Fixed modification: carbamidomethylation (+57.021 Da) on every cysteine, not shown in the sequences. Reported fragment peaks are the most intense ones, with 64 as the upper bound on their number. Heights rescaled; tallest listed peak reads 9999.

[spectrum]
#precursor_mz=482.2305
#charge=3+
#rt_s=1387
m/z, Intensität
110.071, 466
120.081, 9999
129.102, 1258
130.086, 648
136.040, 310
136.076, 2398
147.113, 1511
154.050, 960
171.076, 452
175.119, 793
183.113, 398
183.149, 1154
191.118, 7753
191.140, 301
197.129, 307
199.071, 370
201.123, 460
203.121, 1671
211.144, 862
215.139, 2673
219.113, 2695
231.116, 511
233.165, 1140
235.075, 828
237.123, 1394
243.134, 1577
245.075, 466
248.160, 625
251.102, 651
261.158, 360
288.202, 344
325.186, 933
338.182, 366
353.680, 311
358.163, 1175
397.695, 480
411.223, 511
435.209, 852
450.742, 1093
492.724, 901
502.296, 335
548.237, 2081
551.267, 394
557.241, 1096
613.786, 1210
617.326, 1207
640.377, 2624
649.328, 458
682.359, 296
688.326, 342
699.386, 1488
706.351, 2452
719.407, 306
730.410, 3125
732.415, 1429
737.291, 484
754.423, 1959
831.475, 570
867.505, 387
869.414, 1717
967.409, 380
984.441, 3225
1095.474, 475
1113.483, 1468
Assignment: AFLEDYGTHYTK - high, 99%
Modifications: none; Calculated monoisotopic mass: 1443.6670 Da; Precursor error: +1.8 ppm; Backbone bonds with an ion: 9 of 11; Termini: one end was not made by the enzyme; Residues the ladder does not order: A1-F2, T8-H9
Assignments: 110.071 [H immonium]; 120.081 [F immonium]; 129.102 [y1-H2O]; 130.086 [y1-NH3]; 136.076 [Y immonium]; 147.113 [y1]; 191.118 [a2]; 215.139 [internal LE-CO]; 219.113 [b2]; 233.165 [internal FL-CO]; 243.134 [internal LE]; 245.075 [internal ED]; 248.160 [y2]; 261.158 [internal FL]; 353.680 [y6 2+]; 358.163 [internal LED]; 411.223 [y3]; 435.209 [y7 2+]; 492.724 [y8 2+]; 548.237 [y9-H2O 2+]; 557.241 [y9 2+]; 613.786 [y10 2+]; 649.328 [y5]; 706.351 [y6]; 869.414 [y7]; 967.409 [y8-NH3]; 984.441 [y8]; 1095.474 [y9-H2O]; 1113.483 [y9]

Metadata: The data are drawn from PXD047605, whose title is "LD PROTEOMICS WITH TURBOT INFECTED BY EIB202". Species sampled: Scophthalmus maximus. Sample details: material: liver lipid droplets; time: 48 hours post-injection; treatment: PBS injection (control). Protein digestion was performed with trypsin. Instrument used: Q Exactive HF. Fragmentation used: HCD.